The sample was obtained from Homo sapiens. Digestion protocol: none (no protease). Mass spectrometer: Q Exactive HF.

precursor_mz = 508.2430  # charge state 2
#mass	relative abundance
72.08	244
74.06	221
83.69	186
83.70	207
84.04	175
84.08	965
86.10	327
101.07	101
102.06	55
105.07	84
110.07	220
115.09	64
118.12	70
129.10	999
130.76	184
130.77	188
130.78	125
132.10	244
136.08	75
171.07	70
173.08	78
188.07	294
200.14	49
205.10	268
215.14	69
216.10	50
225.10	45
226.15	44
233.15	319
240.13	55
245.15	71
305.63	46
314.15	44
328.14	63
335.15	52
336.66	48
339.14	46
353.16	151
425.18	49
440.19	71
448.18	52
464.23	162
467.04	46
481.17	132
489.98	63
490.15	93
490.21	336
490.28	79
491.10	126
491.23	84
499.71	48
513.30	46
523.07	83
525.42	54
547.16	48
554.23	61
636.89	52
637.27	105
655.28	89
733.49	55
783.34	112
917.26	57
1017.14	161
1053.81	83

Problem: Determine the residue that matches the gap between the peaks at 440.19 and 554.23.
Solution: The spacing comes out at 114.04. That corresponds to asparagine (N), residue mass 114.04.

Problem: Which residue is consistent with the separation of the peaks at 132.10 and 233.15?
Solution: Observed 101.05, residue mass 101.05, matched to threonine (T).

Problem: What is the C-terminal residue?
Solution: It is leucine or isoleucine (L/I).

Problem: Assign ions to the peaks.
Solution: 132.10 y1; 233.15 y2; 216.10 b2; 353.16 b3; 440.19 b4; 554.23 b5; 655.28 b6; 328.14 b6^2; 783.34 b7; 215.14 y2-H2O; 335.15 b3-H2O; 637.27 b6-H2O; 339.14 int(HSN); 74.06 imm T; 84.04 imm Q-NH3; 86.10 imm L/I; 101.07 imm Q; 110.07 imm H

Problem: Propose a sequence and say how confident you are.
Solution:
1) SQHSNTQTL [0.99]